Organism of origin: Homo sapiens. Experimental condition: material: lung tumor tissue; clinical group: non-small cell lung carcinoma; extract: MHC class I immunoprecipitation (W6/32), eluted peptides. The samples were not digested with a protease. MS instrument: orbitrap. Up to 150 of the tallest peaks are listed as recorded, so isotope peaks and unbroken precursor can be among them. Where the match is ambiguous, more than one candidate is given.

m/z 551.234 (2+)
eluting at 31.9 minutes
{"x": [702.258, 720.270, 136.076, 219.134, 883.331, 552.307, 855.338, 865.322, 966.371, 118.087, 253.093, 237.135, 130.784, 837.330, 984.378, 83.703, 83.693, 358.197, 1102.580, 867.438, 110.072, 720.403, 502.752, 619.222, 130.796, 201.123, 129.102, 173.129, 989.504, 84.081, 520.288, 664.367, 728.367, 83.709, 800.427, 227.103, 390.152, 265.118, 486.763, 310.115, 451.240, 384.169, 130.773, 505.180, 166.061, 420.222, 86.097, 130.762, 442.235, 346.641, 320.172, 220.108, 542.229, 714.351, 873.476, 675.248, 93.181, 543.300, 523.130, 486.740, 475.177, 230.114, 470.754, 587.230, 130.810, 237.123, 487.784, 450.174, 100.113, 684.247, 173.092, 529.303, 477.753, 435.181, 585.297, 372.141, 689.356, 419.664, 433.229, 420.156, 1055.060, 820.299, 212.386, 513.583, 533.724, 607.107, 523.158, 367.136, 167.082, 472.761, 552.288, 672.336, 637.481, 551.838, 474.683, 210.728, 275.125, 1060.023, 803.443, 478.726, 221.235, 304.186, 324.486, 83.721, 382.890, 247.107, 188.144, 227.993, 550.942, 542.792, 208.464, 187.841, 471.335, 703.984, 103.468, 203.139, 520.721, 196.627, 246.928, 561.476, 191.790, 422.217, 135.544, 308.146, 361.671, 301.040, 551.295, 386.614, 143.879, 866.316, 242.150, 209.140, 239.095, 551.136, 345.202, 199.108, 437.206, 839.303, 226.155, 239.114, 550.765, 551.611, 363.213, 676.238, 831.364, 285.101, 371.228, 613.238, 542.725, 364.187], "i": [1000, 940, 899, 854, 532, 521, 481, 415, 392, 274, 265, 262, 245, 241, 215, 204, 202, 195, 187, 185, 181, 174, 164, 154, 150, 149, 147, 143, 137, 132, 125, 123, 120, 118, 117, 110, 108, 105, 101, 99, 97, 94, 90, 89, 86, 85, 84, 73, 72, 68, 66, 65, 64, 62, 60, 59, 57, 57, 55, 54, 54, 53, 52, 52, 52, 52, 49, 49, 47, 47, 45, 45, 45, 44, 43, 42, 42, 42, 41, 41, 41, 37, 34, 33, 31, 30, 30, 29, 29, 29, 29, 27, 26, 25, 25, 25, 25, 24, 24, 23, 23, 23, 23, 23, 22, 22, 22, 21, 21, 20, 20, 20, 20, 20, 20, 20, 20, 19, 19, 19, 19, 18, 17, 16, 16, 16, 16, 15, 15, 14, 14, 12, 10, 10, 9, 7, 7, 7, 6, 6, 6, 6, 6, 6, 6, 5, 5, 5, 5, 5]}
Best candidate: DHHDNTYTV
Confidence: 0.99
Share of listed intensity explained: 50%
Cleavages seen: 7 of 8
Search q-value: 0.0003
Organism: Homo sapiens
Marked peaks: b6-H2O at 702.258, b6 at 720.270, immonium Y at 136.076, y2 at 219.134, b7 at 883.331, a7 at 855.338, b7-H2O at 865.322, b8-H2O at 966.371, y1 at 118.087, b2 at 253.093, b8 at 984.378, immonium H at 110.072, b5 at 619.222, y2-H2O at 201.123, b3 at 390.152, internal TY at 265.118, b5^2 at 310.115, b4 at 505.180, precursor-H2O^2 at 542.229, internal TY-CO at 237.123, b3-H2O at 372.141, internal HDN at 367.136, internal HH at 275.125, internal TY-H2O at 247.107, y7-H2O at 831.364, y3-H2O at 364.187